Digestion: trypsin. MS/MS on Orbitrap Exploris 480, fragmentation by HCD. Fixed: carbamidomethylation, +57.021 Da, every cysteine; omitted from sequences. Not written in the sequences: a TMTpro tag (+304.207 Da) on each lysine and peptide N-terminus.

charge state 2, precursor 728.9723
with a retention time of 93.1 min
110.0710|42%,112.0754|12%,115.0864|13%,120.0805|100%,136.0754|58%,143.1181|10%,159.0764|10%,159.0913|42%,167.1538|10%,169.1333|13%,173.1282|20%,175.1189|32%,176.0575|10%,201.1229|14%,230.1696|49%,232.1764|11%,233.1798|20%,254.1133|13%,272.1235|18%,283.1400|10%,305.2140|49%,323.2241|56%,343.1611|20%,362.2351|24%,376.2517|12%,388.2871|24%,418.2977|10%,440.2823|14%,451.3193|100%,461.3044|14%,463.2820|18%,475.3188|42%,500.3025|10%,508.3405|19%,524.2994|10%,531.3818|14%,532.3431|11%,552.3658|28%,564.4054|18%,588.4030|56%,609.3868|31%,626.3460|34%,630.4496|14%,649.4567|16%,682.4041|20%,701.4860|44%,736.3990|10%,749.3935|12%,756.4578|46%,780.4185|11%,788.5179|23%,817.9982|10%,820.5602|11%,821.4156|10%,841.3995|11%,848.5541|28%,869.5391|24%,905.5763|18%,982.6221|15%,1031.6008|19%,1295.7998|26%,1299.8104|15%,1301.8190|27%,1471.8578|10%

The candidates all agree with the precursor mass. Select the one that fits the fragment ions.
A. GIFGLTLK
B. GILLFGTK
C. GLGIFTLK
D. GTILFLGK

B
Tally of matched b and y ions: 5 for A, 12 for B, 6 for C and 4 for D.

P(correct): 0.99
Peak annotations: 451.3193 y1, 552.3658 y2, 609.3868 y3, 756.4578 y4, 869.5391 y5, 982.6221 y6, 362.2351 b1, 475.3188 b2, 588.4030 b3, 701.4860 b4, 848.5541 b5, 905.5763 b6, 820.5602 a5, 120.0805 F immonium, 305.2140 cleaved tag